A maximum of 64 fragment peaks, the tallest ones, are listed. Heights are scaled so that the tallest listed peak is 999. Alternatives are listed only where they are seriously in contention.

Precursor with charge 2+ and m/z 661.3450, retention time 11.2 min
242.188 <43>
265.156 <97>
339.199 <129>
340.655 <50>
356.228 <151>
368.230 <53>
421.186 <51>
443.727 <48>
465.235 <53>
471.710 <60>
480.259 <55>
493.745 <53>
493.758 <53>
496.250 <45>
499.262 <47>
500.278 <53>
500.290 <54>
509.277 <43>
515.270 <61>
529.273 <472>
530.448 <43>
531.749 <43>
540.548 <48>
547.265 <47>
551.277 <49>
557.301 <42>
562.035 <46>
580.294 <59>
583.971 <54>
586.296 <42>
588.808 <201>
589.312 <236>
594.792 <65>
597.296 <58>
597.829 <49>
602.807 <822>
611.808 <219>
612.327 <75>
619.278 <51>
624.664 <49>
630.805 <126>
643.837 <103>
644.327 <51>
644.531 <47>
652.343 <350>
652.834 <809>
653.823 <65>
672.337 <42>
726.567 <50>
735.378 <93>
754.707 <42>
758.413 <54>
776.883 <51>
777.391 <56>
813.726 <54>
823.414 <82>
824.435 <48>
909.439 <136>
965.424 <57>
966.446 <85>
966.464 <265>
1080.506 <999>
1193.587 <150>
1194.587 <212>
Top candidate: KINGSSNREAFV
Estimated confidence: secure, 99%
Alternative assignments: none
Mods: none | Formula: C56H92N18O19 | Theoretical neutral mass: 1320.6786 Da | Precursor error: -2.4 ppm | Share of listed intensity explained: 62% | Cleavages seen: 10 of 11 | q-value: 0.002 | Source protein: Large neutral amino acids transporter small subunit 4 (Slc43a2, Q8CGA3) | Residues: 557-568
Peak annotations: 1080.506 = y10 | 602.807 = b11++ | 652.834 = p-NH3++ | 529.273 = b10++ | 652.343 = p-H2O++ | 966.464 = y9 | 1194.587 = y11 isotope | 356.228 = b3 | 1193.587 = y11 | 909.439 = y8 | 339.199 = b3-NH3 | 265.156 = y2 | 735.378 = y6 | 597.296 = y11++ | 465.235 = y4 | 493.758 = b9++ | 500.278 = b5 | 531.749 = y10-H2O++ | 242.188 = b2

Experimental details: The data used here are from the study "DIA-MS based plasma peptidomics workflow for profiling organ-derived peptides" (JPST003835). The sample is from Mus musculus. The sample: material: kidney; extract: endogenous peptide extract. These peptides were analyzed without prior protease digestion. MS used: timsTOF HT.